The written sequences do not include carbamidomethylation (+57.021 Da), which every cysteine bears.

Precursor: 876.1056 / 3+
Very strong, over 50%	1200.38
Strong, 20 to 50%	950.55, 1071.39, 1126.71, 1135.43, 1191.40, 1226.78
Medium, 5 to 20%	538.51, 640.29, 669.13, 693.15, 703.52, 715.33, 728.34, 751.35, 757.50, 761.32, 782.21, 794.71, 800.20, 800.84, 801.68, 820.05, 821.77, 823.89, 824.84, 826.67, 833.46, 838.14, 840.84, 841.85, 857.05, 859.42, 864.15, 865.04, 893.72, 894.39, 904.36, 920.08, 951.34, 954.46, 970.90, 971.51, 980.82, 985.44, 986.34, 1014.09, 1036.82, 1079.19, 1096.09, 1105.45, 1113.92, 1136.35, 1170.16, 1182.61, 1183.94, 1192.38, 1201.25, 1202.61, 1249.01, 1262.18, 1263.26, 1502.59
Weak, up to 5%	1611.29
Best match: NLEENGAIFHSTSDTEVLMHLIR, probability 0.99
Monoisotopic mass: 2625.2857 Da
Precursor mass error: +3.5 ppm
Organism: Trichococcus patagoniensis
Residues whose order the peaks leave open: S11-M19, I22-R23
Assignments: 538.51 y4; 751.35 y13++; 820.05 y14++; 893.72 y15++; 985.44 y17++; 1014.09 y18++; 1071.39 y19++; 1135.43 y20++; 757.50 y20+++; 1200.38 y21++; 838.14 y22+++; 728.34 b7; 1113.92 b20++; 1170.16 b21++; 1126.71 y20-H2O++; 640.29 b6-NH3; 800.84 y21+++ or b15-NH3++; 970.90 b18-NH3++ or b18-H2O++; 1226.78 y10 or b22++

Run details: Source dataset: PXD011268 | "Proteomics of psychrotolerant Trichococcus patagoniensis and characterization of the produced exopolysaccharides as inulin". The analysed material came from Trichococcus patagoniensis. The sample: strain: DSM 18806T; material: cells; treatment: growth at 30 °C; extract: French press lysate, in-gel tryptic digest; fraction: gel slice b. Cleaved with trypsin. Fragmentation was carried out by CID, with LTQ Orbitrap as the instrument. Expect fragment mass errors of up to 0.5 m/z.